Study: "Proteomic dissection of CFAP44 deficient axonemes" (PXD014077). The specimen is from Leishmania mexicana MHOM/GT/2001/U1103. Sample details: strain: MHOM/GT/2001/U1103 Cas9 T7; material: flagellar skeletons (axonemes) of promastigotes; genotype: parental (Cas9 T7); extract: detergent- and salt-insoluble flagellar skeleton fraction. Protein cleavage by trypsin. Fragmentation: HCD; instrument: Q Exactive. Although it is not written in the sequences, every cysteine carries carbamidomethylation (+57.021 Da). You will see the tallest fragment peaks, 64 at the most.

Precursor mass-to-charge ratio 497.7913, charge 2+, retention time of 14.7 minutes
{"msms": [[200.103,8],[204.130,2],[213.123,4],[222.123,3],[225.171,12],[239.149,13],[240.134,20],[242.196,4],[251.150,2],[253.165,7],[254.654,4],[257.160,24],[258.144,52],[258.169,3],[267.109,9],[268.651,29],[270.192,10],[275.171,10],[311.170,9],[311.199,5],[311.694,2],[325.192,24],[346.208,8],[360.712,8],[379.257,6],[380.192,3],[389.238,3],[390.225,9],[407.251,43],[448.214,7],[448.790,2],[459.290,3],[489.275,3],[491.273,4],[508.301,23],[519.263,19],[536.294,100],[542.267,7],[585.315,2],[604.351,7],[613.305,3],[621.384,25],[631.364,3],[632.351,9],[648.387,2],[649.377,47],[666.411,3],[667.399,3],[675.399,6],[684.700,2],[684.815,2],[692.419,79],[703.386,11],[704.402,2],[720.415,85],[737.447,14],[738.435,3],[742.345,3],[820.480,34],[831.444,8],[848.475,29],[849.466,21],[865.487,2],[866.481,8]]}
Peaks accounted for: 200.103 [int(AQ)], 242.196 [a2], 251.150 [int(LH)], 253.165 [b2-NH3], 257.160 [y2-H2O], 258.144 [y2-NH3], 267.109 [int(HE)], 268.651 [b4^2+], 270.192 [b2], 275.171 [y2], 325.192 [b5^2+], 346.208 [y3], 360.712 [b6^2+], 379.257 [a3], 380.192 [int(LHE)], 389.238 [b3-H2O], 390.225 [b3-NH3], 407.251 [b3], 459.290 [y4], 489.275 [p-NH3^2+], 508.301 [a4], 519.263 [b4-NH3], 536.294 [b4], 621.384 [a5], 631.364 [b5-H2O], 632.351 [b5-NH3], 649.377 [b5], 692.419 [a6], 703.386 [b6-NH3], 720.415 [b6], 820.480 [a7], 831.444 [b7-NH3], 848.475 [b7]
Suggested sequence: RLHELAQK, 99%
Modifications: none; Precursor error: -3.9 ppm; Explained intensity: 80%; Cleavages seen: 6 of 7; Protein match: Uncharacterized protein (LMXM_36_5340, E9ATW8); Position in protein: 278-285; Order not shown by the fragments: R1-L2